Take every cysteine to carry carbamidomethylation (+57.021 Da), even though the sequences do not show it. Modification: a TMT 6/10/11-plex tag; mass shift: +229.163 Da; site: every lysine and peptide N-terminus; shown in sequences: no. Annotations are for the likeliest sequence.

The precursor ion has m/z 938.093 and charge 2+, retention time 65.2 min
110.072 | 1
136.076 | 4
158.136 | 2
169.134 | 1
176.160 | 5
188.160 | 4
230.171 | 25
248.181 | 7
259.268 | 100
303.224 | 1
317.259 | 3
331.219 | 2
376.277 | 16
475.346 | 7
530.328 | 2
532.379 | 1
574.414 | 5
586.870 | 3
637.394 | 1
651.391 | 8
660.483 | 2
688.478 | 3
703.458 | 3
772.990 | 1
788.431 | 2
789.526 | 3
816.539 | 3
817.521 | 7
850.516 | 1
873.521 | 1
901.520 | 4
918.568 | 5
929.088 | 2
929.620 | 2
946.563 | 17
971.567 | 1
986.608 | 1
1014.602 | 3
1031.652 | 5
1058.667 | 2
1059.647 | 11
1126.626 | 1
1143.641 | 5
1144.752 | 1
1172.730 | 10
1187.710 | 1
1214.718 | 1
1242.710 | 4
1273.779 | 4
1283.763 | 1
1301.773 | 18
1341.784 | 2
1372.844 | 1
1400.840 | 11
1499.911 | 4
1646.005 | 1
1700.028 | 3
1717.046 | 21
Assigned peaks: y1+ +K 376.277, y2+ +V 475.346, y3+ +V 574.414, y4+ +E 703.458, y5+ +L 816.539, y6+ +L 929.620, y7+ +E 1058.667, y8+ +E 1187.710, y9++ +K 772.990, b1+ +T 331.219, b2+ +K 688.478, b3+ +E 817.521, b4+ +E 946.563, b5+ +L 1059.647, b5++ 530.328, b6+ +L 1172.730, b6++ 586.870, b7+ +E 1301.773, b7++ 651.391, b8+ +V 1400.840, b9+ +V 1499.911, b7-H2O+ 1283.763, a1+ 303.224, a2+ 660.483, a3+ 789.526, a4+ 918.568, a5+ 1031.652, a7+ 1273.779, a8+ 1372.844, precursor-H2O++ 929.088, cleaved tag 230.171
Interpretation: TKEELLEVVK
Certainty: confident
Intensity explained: 51% | Cleavages seen: 9 of 9 | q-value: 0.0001 | Neutral mass: 1874.171 Da | Order not shown by the fragments: none

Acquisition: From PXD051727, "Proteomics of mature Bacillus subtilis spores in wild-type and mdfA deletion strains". Sample origin: Bacillus subtilis PY79. Conditions of this sample: strain: PY79; material: mature spores; extract: high pH reversed-phase peptide fraction; fraction: 4. Protein digestion was performed with trypsin. Instrument of acquisition: Orbitrap Fusion.